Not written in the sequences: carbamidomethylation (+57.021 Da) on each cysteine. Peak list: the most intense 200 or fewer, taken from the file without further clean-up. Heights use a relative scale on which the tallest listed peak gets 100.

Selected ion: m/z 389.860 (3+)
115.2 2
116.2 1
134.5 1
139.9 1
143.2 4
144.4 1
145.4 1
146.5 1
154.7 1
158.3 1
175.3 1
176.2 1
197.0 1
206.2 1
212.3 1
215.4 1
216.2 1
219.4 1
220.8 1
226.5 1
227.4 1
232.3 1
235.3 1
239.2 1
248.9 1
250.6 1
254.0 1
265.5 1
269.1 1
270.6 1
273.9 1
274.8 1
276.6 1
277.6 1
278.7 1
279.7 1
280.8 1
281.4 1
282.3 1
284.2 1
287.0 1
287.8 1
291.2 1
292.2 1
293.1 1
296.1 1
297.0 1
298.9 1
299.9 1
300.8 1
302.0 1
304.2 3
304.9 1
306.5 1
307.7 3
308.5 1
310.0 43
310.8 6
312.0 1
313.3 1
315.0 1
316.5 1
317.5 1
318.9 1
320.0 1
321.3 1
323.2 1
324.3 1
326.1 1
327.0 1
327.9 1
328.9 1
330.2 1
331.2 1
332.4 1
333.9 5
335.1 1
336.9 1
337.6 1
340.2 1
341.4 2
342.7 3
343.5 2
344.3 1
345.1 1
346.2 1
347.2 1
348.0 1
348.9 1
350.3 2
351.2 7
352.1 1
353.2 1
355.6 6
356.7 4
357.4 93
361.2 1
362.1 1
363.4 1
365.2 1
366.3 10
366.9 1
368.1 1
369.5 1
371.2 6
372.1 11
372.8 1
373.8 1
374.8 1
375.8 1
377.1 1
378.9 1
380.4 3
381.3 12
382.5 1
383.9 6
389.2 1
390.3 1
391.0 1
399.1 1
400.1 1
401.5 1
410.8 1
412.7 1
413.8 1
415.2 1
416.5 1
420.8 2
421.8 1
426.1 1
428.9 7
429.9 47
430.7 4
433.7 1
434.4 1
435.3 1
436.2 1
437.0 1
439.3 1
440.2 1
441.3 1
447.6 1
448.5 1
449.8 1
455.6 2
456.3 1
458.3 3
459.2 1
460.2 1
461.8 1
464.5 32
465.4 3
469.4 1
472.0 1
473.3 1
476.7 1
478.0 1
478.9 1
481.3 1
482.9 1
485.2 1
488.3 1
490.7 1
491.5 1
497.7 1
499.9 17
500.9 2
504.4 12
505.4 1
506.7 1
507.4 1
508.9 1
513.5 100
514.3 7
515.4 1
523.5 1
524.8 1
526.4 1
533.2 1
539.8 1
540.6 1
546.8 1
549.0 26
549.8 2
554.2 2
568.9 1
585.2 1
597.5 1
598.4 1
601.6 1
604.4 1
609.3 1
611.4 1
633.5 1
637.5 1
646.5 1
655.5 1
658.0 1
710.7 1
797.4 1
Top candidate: AAS(+79.97)PFRSPVR
Confidence: very strong, 99%
Modifications: phosphorylation on S3; Theoretical neutral mass: 1166.5598 Da; Cleavages seen: 7 of 9; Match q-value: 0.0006; Protein match: BAG family molecular chaperone regulator 3 (Bag3, Q9JLV1); Measured neutral mass: 1166.558 Da; Order not fixed by the main ion series: P8-R10
Annotated peaks: 371.2 = y3, 458.3 = y4, 307.7 = y5²⁺, 381.3 = y6²⁺, 429.9 = y7²⁺, 513.5 = y8²⁺, 342.7 = y8³⁺, 549.0 = y9²⁺, 366.3 = y9³⁺, 143.2 = b2, 310.0 = b3, 355.6 = b6²⁺, 372.1 = y6-H2O²⁺, 464.5 = y8-H3PO4²⁺, 504.4 = y8-H2O²⁺, 499.9 = y9-H3PO4²⁺, 357.4 = precursor-H3PO4³⁺, 383.9 = precursor-H2O³⁺, 459.2 = y4 iso1

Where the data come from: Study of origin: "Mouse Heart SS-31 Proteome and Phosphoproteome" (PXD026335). This one is from Mus musculus. Sample conditions: material: heart; extract: phosphopeptide enrichment (Fe-IMAC); method: LTQ Orbitrap Velos, CID ion trap MS/MS. enzyme=trypsin. Which fragmentation method? CID. Expect fragment mass errors of up to 0.5 m/z.